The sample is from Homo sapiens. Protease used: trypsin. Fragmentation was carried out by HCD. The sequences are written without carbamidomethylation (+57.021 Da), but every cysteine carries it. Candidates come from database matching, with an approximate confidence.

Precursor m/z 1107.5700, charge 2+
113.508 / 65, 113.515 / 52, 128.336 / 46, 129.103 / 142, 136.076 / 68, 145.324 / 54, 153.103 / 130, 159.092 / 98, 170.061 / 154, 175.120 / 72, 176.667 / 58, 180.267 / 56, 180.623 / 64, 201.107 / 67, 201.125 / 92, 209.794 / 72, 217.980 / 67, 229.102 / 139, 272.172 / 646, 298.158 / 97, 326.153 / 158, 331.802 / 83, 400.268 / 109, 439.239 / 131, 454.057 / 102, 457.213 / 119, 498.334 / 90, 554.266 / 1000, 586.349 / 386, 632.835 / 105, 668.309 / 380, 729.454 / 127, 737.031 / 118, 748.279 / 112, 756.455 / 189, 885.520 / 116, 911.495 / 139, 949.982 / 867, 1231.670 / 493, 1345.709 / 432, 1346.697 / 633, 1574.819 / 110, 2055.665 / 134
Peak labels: 554.27 = internal PPMID | 949.98 = y16++ | 272.17 = y2+ | 1231.67 = y10+ | 1345.71 = y11+ | 586.35 = y4+ | 668.31 = internal PPMIDN | 756.46 = y6+ | 326.15 = internal PPM | 229.10 = internal PM | 439.24 = internal PPMI | 457.21 = internal PMID | 400.27 = y3+ | 159.09 = imm(W) | 298.16 = b2-NH3+ | 175.12 = y1+ | 136.08 = imm(Y) | 201.11 = internal PM-CO
Top candidate: WKPPMIDNPSYQGIWKPR isolated at M+1
Certainty: fairly confident, 90%
Mods: none
Calculated mass: 2212.1252 Da
Precursor neutral mass: 2213.125 Da (M+1 peak)
Order not fixed by the main ion series: W1-K2, P3-D7, P9-Q12, G13-I14